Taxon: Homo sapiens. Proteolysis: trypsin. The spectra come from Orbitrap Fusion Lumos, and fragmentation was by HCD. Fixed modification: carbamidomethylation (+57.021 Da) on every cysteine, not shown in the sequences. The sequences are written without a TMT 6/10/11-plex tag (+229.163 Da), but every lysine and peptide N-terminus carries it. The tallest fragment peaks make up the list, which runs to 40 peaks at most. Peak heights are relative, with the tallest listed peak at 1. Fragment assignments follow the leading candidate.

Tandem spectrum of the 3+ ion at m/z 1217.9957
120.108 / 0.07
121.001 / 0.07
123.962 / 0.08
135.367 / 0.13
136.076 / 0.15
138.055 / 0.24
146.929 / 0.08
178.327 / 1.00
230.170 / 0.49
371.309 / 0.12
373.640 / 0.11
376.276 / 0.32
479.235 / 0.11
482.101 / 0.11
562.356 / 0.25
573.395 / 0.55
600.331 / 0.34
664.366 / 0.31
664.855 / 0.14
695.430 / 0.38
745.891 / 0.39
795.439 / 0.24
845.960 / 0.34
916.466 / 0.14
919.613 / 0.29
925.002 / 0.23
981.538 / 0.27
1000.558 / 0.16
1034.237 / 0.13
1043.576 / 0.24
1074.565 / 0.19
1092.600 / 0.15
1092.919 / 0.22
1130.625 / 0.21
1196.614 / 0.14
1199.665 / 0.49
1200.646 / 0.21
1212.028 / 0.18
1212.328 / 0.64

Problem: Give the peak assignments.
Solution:
imm Y 136.076
tag ion 230.170
y1+ 376.276
y2+ 562.356
y5++ 573.395
b9++ 600.331
b10++ 664.366
y7++ 695.430
b11++ 745.891
b12++ 795.439
b13++ 845.960
b15-NH3++ 916.466
y3+ 919.613
b15++ 925.002
b16++ 981.538
b18++ 1074.565
b20++ 1196.614
b9+ 1199.665
precursor-NH3+++ 1212.328

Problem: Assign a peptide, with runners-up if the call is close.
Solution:
1. RAEISNAIDQYVTGTIGEDEDLIKWK (0.99)

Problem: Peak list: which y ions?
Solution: y1, y2, y3, y5 and y7.